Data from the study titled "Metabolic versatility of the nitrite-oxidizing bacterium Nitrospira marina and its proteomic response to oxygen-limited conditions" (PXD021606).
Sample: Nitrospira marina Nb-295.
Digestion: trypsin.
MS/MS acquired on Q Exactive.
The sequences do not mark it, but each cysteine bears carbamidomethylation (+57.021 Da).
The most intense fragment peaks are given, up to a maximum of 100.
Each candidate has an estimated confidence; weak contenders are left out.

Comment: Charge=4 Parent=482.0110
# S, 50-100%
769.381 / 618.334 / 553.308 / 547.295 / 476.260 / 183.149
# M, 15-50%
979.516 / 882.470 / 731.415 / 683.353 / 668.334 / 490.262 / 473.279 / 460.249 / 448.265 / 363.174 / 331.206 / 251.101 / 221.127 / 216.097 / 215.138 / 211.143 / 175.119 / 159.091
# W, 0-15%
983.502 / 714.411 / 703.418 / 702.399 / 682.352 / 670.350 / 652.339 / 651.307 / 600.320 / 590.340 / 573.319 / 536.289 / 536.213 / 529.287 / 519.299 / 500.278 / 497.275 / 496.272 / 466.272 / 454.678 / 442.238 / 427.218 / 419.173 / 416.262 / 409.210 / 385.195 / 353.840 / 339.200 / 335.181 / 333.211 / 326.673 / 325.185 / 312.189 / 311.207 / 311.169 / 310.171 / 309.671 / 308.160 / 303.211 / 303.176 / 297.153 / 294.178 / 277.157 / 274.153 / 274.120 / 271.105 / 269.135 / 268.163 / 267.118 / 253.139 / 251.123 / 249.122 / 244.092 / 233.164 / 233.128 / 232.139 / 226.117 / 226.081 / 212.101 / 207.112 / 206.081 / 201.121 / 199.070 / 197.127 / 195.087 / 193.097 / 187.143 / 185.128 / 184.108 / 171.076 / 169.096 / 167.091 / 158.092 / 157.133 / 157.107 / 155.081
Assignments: none
What it could be: unassigned
Observed mass: 1924.015 Da